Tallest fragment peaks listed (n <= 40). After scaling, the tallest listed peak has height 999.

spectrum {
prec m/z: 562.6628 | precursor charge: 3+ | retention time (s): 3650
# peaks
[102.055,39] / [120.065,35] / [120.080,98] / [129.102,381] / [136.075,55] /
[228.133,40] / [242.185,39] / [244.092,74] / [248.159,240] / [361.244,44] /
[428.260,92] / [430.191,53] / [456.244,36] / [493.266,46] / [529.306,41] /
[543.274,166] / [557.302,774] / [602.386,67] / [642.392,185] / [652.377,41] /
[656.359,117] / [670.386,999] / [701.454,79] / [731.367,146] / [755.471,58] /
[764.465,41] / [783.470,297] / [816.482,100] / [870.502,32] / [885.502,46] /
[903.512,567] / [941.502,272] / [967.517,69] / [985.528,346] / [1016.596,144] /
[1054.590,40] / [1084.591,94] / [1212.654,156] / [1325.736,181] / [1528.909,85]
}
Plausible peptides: {"RGTIEILSDVQLIKT": "confident"}
Mods: none
Molecular formula: C74H132N20O24
Monoisotopic mass: 1684.9723 Da
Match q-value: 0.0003
Precursor neutral mass: 1684.967 Da
Peak identities:
102.055,y1-H2O
120.065,y1
228.133,int. VQ
242.185,int. IK
248.159,y2
361.244,y3
428.260,b4
430.191,int. SDVQ
456.244,int. DVQL
493.266,b9++
529.306,a5
557.302,b5
602.386,y5
642.392,a6
652.377,b6-H2O
670.386,b6
701.454,y6
755.471,a7
783.470,b7
816.482,y7
870.502,b8
885.502,y8-H2O
903.512,y8
967.517,b9-H2O
985.528,b9
1016.596,y9
1084.591,b10
1212.654,b11
1325.736,b12

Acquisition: The sample was prepared from Bos taurus. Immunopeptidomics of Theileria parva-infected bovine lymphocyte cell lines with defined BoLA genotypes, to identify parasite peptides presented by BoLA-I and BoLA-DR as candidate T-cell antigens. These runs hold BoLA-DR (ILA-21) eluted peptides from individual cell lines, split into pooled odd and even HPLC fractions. A protease was not used on the sample before the peptides were measured.